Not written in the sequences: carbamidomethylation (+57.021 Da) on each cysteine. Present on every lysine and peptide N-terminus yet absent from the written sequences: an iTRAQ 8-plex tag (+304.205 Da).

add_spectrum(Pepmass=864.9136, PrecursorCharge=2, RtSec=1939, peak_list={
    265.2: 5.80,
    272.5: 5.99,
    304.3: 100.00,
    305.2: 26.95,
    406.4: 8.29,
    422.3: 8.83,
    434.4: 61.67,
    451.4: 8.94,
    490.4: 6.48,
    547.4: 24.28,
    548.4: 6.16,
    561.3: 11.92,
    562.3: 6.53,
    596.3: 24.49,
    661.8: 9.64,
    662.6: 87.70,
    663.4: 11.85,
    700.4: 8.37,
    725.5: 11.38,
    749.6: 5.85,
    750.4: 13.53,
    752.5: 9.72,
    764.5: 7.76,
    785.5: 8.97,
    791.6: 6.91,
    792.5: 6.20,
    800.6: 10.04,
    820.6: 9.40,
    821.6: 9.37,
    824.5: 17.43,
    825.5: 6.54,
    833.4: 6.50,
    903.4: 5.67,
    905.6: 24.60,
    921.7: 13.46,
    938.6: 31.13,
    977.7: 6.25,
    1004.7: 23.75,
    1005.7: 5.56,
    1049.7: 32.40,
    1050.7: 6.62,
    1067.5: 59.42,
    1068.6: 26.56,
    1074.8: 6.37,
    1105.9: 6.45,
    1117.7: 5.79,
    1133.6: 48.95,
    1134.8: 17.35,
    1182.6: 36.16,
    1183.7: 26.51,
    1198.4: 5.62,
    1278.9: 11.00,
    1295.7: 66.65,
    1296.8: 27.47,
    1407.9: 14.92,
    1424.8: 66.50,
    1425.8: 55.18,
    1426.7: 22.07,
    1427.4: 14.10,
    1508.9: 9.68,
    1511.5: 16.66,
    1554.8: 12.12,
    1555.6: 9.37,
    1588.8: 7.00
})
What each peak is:
y2 304.3
a1 406.4
b1 434.4
b2 547.4
b2 13C 548.4
y4 596.3
b3 662.6
b3 13C 663.4
y5 725.5
b4 791.6
y6 824.5
y6 13C 825.5
b5 905.6
y7 938.6
b6 1004.7
b6 13C 1005.7
y8 1067.5
y8 13C 1068.6
b7 1133.6
b7 13C 1134.8
y9 1182.6
y9 13C 1183.7
y10 1295.7
b9-H2O 1407.9
b10 1554.8
Suggested sequence: ELDENVEYEER (near certain, 99%)
PTMs: only the fixed ones | Formula: C66[13C]7H113N18[15N]O29 | Theoretical neutral mass: 1727.8157 Da | Precursor error: -1.8 ppm | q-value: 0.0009 | Protein: Retinoblastoma-binding protein 5 (Rbbp5, A6IC52) | Residues: 338-348 | Neutral mass: 1727.813 Da | Order not fixed by the main ion series: Y8-E9

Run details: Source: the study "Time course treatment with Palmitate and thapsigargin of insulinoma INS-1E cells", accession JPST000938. Sample source (organism): Rattus rattus. The sample: material: INS-1E insulinoma cells; strain: INS-1E. For digestion, trypsin was used. Data were collected with CID fragmentation on LTQ Orbitrap Velos. MS2 resolution: low (0.5 m/z tolerance).